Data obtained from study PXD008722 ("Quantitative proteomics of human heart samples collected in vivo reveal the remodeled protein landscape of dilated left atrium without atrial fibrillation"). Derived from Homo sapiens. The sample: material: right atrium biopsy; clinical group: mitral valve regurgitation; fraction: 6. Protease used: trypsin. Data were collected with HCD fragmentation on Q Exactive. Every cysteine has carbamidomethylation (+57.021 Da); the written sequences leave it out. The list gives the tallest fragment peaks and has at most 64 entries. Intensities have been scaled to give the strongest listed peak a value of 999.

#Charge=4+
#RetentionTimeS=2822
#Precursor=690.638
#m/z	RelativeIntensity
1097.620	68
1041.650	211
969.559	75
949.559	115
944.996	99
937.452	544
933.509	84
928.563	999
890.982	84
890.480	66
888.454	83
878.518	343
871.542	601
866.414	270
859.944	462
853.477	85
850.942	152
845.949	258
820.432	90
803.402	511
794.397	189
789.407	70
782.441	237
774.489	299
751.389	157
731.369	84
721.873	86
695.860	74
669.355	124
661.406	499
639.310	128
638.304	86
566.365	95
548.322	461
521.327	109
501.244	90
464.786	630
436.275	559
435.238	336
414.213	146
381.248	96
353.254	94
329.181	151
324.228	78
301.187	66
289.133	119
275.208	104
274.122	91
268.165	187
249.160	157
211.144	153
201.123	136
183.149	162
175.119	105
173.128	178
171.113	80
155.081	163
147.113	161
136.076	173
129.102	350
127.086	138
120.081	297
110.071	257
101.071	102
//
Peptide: IYHSHIDAPKDIASGLIGPLIICKK
Probability correct: 0.99
Not ruled out: none
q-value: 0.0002 | Protein: Ceruloplasmin (CP, P00450) | Position in protein: 178-202 | Measured neutral mass: 2758.523 Da | Order not shown by the fragments: I1-H3, P9-I12, A13-G15
Fragment annotation: 928.56: y8 | 464.79: y8++ | 871.54: y7 | 436.28: y7++ | 937.45: b8 | 803.40: b15++ | 661.41: y5 | 859.94: b16++ | 548.32: y4 | 129.10: y1-H2O | 435.24: y3 | 774.49: y6 | 866.41: b7 | 110.07: imm. H | 1041.65: y9 | 794.40: b15-H2O++ | 268.17: int IGP | 136.08: imm. Y | 155.08: int GP | 183.15: int PL-CO | 147.11: y1 | 751.39: b6 | 249.16: a2 | 211.14: int PL | 850.94: b16-H2O++ | 329.18: int IASG | 414.21: b3 | 127.09: int GP-CO | 289.13: int CK | 521.33: y9++ | 275.21: y2 | 945.00: b18++ | 381.25: int LIGP | 274.12: int IC | 501.24: b4 | 638.30: b5 | 171.11: int GL | 324.23: int PLI | 695.86: b12++